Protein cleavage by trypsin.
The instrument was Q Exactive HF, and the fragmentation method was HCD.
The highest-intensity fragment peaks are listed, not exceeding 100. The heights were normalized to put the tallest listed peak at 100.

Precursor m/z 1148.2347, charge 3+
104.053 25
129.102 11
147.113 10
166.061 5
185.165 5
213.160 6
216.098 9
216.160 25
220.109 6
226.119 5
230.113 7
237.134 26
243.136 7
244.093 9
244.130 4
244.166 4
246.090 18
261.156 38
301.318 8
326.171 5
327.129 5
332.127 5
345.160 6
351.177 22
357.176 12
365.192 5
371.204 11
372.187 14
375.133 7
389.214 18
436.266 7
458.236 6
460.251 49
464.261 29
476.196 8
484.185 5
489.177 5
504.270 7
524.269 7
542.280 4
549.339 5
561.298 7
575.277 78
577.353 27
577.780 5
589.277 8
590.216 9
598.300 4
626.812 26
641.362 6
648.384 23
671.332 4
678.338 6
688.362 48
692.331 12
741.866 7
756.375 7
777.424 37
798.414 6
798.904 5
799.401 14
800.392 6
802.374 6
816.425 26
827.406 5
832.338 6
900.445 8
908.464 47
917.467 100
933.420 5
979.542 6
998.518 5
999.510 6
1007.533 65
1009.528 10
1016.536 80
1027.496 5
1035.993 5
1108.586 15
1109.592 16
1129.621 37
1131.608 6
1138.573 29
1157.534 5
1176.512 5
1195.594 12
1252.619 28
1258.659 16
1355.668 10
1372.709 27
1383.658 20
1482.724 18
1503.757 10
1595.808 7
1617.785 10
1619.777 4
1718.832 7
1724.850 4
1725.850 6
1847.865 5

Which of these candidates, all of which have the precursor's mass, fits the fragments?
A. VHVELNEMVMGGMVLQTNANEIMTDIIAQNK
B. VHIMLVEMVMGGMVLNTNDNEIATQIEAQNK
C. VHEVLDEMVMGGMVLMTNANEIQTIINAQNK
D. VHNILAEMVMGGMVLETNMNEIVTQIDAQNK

Answer: D (VHNILAEMVMGGMVLETNMNEIVTQIDAQNK).

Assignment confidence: 99%
Matched peaks:
y8: 917.467
y9: 1016.536
y5: 575.277
b9: 1007.533
y4: 460.251
y6: 688.362
b8: 908.464
y2: 261.156
b7: 777.424
y10: 1129.621
b4: 464.261
b10: 1138.573
b12: 1252.619
y12: 1372.709
b12(2+): 626.812
b2: 237.134
y7: 816.425
Imm-M: 104.053
b6: 648.384
b3: 351.177
b13: 1383.658
y3: 389.214
b14: 1482.724
internal-NM: 246.090
y11: 1258.659
y3-NH3: 372.187
y7-NH3: 799.401
b11: 1195.594
internal-NEI: 357.176
b13(2+): 692.331
y1-H2O: 129.102
y3-H2O: 371.204
y1: 147.113
y12-NH3: 1355.668
y13: 1503.757
y14: 1617.785
internal-NE: 244.093
internal-TN: 216.098
y8-NH3: 900.445
internal-TQ: 230.113
a4: 436.266
internal-LE: 243.136
b9(2+): 504.270
b14(2+): 741.866
y15: 1718.832
b15: 1595.808
internal-MNE: 375.133
internal-VMGG: 345.160
b15(2+): 798.414
y12-NH3(2+): 678.338
internal-VL: 213.160
a9: 979.542
y9-NH3: 999.510
b16 13C: 1725.850
y14-H2O(2+): 800.392
y9-H2O: 998.518
internal-HNI: 365.192
b21(2+): 1157.534
internal-NMNE: 489.177
b19(2+): 1035.993
y16: 1847.865
internal-AEM: 332.127
internal-VL-CO: 185.165
b16: 1724.850
y6-NH3: 671.332
y2-NH3: 244.130
b11(2+): 598.300